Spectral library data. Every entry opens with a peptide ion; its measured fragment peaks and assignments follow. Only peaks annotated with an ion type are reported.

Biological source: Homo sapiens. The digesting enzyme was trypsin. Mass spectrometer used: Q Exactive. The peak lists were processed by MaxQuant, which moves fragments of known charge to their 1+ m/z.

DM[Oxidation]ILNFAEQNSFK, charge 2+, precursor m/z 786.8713
199.071 5 b2-CH4SO
219.113 4 int(FA)
262.119 4 int(NF)
263.070 100 b2
294.182 5 y2
312.155 6 b3-CH4SO
333.156 4 int(NFA)
348.157 7 a3
376.154 29 b3
381.213 10 y3
495.258 10 y4
605.306 4 y5-H2O
606.293 9 y5-NH3
623.313 9 y5
752.359 11 y6
823.394 19 y7
970.462 11 y8
1067.476 7 y9-NH3
1084.503 22 y9
1180.564 4 y10-NH3
1197.586 14 y10
Match confidence: 99%